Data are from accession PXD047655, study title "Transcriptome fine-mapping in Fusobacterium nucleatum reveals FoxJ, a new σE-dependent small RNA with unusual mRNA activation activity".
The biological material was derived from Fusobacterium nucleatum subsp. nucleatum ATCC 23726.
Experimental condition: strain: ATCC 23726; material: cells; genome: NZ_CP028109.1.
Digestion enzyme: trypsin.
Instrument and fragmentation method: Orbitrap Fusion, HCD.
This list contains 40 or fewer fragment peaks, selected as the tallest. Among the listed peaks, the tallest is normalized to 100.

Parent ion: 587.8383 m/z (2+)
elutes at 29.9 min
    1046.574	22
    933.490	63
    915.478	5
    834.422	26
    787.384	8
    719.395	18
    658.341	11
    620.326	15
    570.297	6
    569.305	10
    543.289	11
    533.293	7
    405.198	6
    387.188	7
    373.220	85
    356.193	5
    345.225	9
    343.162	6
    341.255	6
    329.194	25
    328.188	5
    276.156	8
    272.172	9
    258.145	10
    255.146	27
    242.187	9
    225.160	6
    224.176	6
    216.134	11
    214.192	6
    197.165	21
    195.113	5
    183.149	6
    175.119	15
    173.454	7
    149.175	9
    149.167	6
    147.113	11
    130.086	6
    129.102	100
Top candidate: KIVDVSKEEK
Probability correct: 99%
Molecular formula: C51H91N13O18; Calculated monoisotopic mass: 1173.6605 Da; Error: +1.3 ppm; Explained intensity: 54%; Bonds covered: 9 of 9; Protein match: Uncharacterized protein (HMPREF0397_1661, D5REM6); Organism: Fusobacterium nucleatum; Observed mass: 1173.662 Da
Annotation: 129.102 is y1-H2O, 130.086 is y1-NH3, 147.113 is y1, 214.192 is a2, 224.176 is b2-H2O, 225.160 is b2-NH3, 242.187 is b2, 258.145 is y2-H2O, 276.156 is y2, 328.188 is IVD internal, 341.255 is b3, 387.188 is y3-H2O, 405.198 is y3, 533.293 is y4, 620.326 is y5, 719.395 is y6, 834.422 is y7, 915.478 is y8-H2O, 933.490 is y8, 1046.574 is y9